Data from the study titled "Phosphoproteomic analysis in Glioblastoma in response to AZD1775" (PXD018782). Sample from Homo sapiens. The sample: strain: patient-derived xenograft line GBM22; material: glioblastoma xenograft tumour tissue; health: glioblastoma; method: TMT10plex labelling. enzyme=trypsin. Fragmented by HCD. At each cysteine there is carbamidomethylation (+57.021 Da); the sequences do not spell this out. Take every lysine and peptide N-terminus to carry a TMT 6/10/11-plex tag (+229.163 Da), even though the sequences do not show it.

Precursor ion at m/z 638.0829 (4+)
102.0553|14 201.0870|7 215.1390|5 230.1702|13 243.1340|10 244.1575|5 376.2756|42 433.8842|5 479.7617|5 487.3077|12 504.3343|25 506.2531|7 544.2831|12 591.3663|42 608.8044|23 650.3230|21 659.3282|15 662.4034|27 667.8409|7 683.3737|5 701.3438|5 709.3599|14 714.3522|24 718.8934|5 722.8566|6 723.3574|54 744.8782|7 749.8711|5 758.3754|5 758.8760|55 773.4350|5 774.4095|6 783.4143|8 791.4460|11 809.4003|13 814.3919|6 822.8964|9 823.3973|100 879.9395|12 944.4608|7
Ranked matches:
- QKY[Phospho]EETQAELEASQK (99%)
Modified residues: phosphorylation on Y3
Elemental formula: C99[13C]12H181N23[15N]3O39P
Precursor error: -0.2 ppm
Explained intensity: 85%
Cleavages seen: 12 of 14
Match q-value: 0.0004
Interpreted peaks:
- immonium E, 102.0553
- AE internal, 201.0870
- EL-CO internal, 215.1390
- tag ion, 230.1702
- EL internal, 243.1340
- y2-NH3++, 244.1575
- y1, 376.2756
- b3++, 479.7617
- y2-NH3, 487.3077
- y2, 504.3343
- b4++, 544.2831
- y3, 591.3663
- b5++, 608.8044
- b6-H2O++, 650.3230
- b6++, 659.3282
- y4, 662.4034
- b7-H2O++, 714.3522
- b7++, 723.3574
- b8-H2O++, 749.8711
- b8++, 758.8760
- y5-H2O, 773.4350
- y5, 791.4460
- b9-H2O++, 814.3919
- b9++, 823.3973
- b10++, 879.9395
- b11++, 944.4608